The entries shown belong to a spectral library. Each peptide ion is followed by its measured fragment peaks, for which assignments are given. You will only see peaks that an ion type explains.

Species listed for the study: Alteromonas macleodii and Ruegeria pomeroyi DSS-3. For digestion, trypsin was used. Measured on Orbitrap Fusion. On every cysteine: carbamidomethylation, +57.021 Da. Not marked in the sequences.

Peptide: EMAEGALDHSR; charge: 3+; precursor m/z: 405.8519
158.092 (4%) y(1)-NH3; 169.061 (5%) int. EG-H2O; 173.092 (47%) int. AE-CO; 175.119 (30%) y(1); 187.071 (7%) int. EG; 200.108 (15%) y(3)++; 201.087 (34%) int. AE; 225.098 (6%) int. HS
229.118 (5%) int. LD; 233.095 (23%) a(2); 240.098 (7%) int. AEG-H2O; 242.150 (4%) int. GAL; 243.080 (12%) b(2)-H2O; 253.093 (9%) int. DH; 257.622 (13%) y(4)++; 258.107 (27%) int. AEG
262.151 (32%) y(2); 305.158 (6%) y(5)-H2O++; 314.117 (5%) b(3)-H2O; 314.164 (30%) y(5)++; 329.145 (5%) int. AEGA; 349.682 (15%) y(6)++; 369.188 (4%) y(7)-H2O++; 378.193 (44%) y(7)++
381.198 (6%) y(3)-H2O; 382.182 (6%) y(3)-NH3; 399.209 (100%) y(3); 433.709 (41%) y(8)-H2O++; 442.714 (8%) y(8)++; 478.233 (8%) y(9)++; 496.226 (6%) y(4)-H2O; 497.211 (6%) y(4)-NH3
514.236 (77%) y(4); 609.311 (4%) y(5)-H2O; 610.296 (3%) y(5)-NH3; 627.320 (44%) y(5); 698.356 (10%) y(6); 737.369 (3%) y(7)-H2O; 738.358 (4%) y(7)-NH3; 755.378 (54%) y(7)
866.412 (5%) y(8)-H2O; 884.421 (6%) y(8)
Confidence in the match: 99%

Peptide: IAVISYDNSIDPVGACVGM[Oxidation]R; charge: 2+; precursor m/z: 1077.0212
157.133 (9%) a(2); 175.118 (12%) y(1); 185.128 (57%) b(2); 201.123 (7%) int. IS; 284.196 (77%) b(3); 300.191 (5%) int. VIS; 315.177 (10%) y(3)-CH4SO; 366.129 (8%) int. SYD
369.283 (9%) a(4); 371.229 (8%) int. AVIS; 379.175 (21%) y(3); 397.280 (10%) b(4); 466.300 (6%) b(5)-H2O; 478.242 (8%) y(4); 480.169 (5%) int. SYDN; 484.311 (5%) b(5)
574.277 (11%) y(5)-CH4SO; 638.271 (17%) y(5); 702.335 (28%) y(7)-CH4SO; 709.310 (6%) y(6); 766.331 (38%) y(7); 898.454 (100%) y(9)-CH4SO; 962.453 (98%) y(9); 1013.482 (31%) y(10)-CH4SO
1126.564 (13%) y(11)-CH4SO; 1190.559 (15%) y(11); 1277.584 (10%) y(12); 1327.634 (14%) y(13)-CH4SO; 1391.646 (13%) y(13); 1442.660 (19%) y(14)-CH4SO; 1506.666 (15%) y(14); 1605.730 (14%) y(15)-CH4SO
1669.731 (11%) y(15); 1692.758 (24%) y(16)-CH4SO; 1756.773 (24%) y(16)
Confidence in the match: 99%